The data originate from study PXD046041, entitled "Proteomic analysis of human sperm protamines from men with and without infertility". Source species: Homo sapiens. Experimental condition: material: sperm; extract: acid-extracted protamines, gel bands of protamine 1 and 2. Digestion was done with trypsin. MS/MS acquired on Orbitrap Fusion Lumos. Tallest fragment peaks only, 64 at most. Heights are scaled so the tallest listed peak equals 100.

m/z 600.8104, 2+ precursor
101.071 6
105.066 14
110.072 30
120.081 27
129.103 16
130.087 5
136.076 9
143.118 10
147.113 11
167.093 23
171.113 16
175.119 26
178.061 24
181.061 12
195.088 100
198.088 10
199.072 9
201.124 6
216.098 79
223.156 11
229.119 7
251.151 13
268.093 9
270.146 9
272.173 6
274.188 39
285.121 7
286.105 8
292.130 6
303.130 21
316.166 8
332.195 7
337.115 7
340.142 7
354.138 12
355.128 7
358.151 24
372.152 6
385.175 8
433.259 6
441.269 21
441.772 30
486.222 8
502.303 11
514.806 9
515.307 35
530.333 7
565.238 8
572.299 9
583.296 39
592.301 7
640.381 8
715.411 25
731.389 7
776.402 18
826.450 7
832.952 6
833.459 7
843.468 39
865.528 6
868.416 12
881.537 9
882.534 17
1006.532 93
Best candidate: GHYQNVVEVR (prob. 99%)
Modifications: none; Molecular formula: C52H81N17O16; Calculated monoisotopic mass: 1199.6047 Da; Mass error: +1.3 ppm; Share of listed intensity explained: 43%; Bond coverage: 7 of 9; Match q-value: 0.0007; Protein match: Semenogelin-1 (SEMG1, P04279); Measured neutral mass: 1199.606 Da; Residues whose order the peaks leave open: N5-V6, V7-E8
Peaks accounted for: y1 175.119; y2 274.188; y4 502.303; y6 715.411; y7 843.468; y8 1006.532; y9(2+) 572.299; b2 195.088; b3 358.151; y7-17 826.450; b3-18 340.142; a2 167.093; precursor-17(2+) 592.301; VE-28 internal 201.124; VE internal 229.119; YQ internal 292.130; immonium Q 101.071; immonium H 110.072; immonium Y 136.076